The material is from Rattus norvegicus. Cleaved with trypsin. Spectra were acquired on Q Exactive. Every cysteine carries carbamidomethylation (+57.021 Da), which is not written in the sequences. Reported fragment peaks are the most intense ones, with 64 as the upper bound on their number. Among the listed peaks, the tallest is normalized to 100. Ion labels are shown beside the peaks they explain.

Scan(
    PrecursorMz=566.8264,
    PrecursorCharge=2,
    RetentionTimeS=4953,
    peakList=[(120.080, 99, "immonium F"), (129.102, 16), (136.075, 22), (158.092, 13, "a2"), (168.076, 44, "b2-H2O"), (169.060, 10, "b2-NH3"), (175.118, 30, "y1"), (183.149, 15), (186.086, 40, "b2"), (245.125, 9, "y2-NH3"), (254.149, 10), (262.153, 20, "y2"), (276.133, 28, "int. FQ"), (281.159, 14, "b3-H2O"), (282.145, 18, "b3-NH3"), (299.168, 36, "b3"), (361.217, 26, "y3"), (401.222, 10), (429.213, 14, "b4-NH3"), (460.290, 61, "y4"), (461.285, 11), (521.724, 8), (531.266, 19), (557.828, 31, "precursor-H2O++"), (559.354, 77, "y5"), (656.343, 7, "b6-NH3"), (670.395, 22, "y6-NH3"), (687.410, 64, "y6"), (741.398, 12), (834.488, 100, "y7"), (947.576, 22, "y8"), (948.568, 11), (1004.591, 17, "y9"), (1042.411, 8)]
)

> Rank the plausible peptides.
QGIFQVVVSR - 0.99

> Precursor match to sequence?
By calculation the m/z is 566.8273, which means an error of -1.6 ppm.

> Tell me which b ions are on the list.
b2 and b3.